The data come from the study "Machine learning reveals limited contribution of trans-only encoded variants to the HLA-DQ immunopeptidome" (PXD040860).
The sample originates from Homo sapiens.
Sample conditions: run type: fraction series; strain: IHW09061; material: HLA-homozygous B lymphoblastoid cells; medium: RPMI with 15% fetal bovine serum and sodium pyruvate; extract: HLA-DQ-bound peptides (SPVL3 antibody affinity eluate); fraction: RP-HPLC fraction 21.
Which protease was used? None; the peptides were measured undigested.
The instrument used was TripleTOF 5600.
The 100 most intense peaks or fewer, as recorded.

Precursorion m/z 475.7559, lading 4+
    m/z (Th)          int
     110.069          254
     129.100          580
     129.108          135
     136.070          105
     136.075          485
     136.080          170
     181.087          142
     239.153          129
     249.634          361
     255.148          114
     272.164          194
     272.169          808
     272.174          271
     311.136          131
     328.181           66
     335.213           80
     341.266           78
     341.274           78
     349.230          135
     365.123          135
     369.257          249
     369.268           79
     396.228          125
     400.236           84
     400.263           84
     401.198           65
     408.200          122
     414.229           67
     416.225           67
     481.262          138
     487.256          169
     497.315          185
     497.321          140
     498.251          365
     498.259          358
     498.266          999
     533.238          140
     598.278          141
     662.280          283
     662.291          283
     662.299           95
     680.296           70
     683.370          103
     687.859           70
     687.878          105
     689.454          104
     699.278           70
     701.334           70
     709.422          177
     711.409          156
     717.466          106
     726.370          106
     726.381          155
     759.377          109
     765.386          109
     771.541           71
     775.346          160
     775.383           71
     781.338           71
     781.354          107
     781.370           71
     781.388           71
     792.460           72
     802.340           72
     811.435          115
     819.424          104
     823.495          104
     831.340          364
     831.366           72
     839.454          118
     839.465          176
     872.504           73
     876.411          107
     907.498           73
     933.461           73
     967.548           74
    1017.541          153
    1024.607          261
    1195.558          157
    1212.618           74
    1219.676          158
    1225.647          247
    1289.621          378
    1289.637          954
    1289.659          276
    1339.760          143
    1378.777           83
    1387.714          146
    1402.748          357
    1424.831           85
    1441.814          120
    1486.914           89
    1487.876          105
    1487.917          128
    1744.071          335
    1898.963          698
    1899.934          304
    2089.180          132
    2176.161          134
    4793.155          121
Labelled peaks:
- y2+, 272.174
- y4+, 498.266
- y4++, 249.634
- y6+, 726.381
- y7+, 839.465
- y8+, 967.548
- y9+, 1024.607
- b6+, 662.280
- b7+, 775.383
- b8+, 876.411
- b9+, 933.461
- b12+, 1289.637
- b13+, 1402.748
- y2-NH3+, 255.148
- b6-CH4SO+, 598.278
- b12-CH4SO+, 1225.647
- int(ITG), 272.164
- int(ITGK), 400.263
ID: GDKDVM[Oxidation]ITGKLDIPEPR [0.99]
PTMs: oxidation on M6 | Chemical formula: C81H138N22O28S | Calculated mass: 1898.9772 Da | Precursor error: +9.1 ppm | Share of listed intensity explained: 27% | Backbone bonds with an ion: 9 of 16 | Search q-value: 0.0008 | From protein: Plexin-B2 (PLXNB2, O15031) | Position in protein: 1292-1308 | Taxon: Homo sapiens | Neutral mass: 1898.994 Da | Stretches of unproven order: G1-M6, P14-E15, P16-R17